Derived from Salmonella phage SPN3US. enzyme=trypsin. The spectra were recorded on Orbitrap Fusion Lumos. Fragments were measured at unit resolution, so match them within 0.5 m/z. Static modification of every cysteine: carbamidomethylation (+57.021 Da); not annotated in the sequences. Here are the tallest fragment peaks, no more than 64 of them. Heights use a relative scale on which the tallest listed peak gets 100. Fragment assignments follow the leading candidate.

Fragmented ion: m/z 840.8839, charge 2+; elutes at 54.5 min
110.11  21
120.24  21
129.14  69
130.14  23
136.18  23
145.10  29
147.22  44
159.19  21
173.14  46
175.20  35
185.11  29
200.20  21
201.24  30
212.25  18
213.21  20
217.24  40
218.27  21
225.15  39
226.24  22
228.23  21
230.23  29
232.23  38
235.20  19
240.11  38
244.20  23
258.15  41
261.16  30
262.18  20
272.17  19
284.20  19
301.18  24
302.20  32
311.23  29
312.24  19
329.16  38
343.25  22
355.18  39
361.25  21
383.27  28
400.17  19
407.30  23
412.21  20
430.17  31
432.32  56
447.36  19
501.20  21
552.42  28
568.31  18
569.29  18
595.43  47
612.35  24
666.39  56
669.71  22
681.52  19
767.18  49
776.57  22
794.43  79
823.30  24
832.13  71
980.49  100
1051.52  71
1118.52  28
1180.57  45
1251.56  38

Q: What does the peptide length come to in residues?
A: It contains 15 residues.

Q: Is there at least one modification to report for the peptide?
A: None.

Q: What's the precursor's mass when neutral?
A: Using (m/z − 1.00728) × 2, the mass is 1679.753 Da.

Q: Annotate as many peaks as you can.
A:
175.20 → y1 +R
232.23 → y2 +G
361.25 → y3 +E
432.32 → y4 +A
595.43 → y5 +Y
666.39 → y6 +A
794.43 → y7 +Q
980.49 → y8 +W
1051.52 → y9 +A
1180.57 → y10 +E
1251.56 → y11 +A
173.14 → b2 +TA
302.20 → b3 +E
430.17 → b4 +Q
501.20 → b5 +A
343.25 → y3-H2O
681.52 → y12-H2O++
284.20 → b3-H2O
412.21 → b4-H2O
612.35 → b6-H2O
145.10 → a2
832.13 → p-H2O++
136.18 → Imm-Y
159.19 → Imm-W

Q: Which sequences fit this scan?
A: TAEQAEAWQAYAEGR
Confidence: very strong, 99%

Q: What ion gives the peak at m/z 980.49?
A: m/z 980.49 is labelled y8, which refers to the last 8 residues (WQAYAEGR), charge 1+.